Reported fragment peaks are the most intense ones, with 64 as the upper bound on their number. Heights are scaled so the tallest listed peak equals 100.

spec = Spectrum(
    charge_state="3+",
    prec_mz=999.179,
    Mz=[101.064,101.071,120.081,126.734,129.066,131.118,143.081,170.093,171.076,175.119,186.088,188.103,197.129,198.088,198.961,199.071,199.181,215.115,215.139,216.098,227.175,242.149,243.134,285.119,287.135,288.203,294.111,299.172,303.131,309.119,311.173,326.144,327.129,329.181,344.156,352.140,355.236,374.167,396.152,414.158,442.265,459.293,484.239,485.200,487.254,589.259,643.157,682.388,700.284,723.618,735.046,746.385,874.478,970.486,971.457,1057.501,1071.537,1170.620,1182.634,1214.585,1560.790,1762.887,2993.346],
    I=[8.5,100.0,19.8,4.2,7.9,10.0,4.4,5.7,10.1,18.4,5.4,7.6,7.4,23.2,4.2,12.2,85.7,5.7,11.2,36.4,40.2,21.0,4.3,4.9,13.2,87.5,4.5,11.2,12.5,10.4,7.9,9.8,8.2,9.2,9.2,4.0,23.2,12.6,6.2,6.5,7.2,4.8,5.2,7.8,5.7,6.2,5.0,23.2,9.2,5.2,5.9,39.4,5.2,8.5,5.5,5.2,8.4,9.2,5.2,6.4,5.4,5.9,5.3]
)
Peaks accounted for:
y_1 +R 175.119
y_2 +L 288.203
y_6 746.385
y_7 +K 874.478
y_16^2 970.486
b_2 +LL 227.175
b_3 +Q 355.236
b_4 +S 442.265
y_6-CH4SO 682.388
y_13-CH4SO 1560.790
y_15-CH4SO 1762.887
a_2 199.181
int SQS-H2O 285.119
int TNA 287.135
int NAI 299.172
int SQS 303.131
int LQS-H2O 311.173
int QSQ-H2O 326.144
int LQS 329.181
int QSQ 344.156
int STNA 374.167
imm(Q) 101.071
imm(F) 120.081
Peptide call: LLQSQSTNAILTTFNEVNM[+15.9949]KPVM[+15.9949]DLR
ID confidence: fairly confident
Modifications: oxidation on M19 and oxidation on M23
Molecular formula: C128H215N35O43S2
Monoisotopic mass: 2994.5154 Da
Share of listed intensity explained: 63%
Bonds covered: 8 of 25
Organism: Cupriavidus necator

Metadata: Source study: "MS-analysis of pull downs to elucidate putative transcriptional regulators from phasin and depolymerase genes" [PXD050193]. Source species: Cupriavidus necator H16. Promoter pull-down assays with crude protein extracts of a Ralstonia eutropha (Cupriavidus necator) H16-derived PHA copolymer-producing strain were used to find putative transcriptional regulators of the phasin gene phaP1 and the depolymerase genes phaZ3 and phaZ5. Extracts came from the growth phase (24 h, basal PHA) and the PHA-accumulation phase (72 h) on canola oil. Recorded for this sample: strain: Re2058/pCB113 (derived from H16); material: promoter pull-down eluate from crude protein extract; medium: mineral salts medium with canola oil and urea; treatment: promoter DNA pull-down. Protease: trypsin. The spectra were recorded on Q Exactive HF. Peaks come from MaxQuant's processed lists, in which most multiply charged fragments are given as 1+.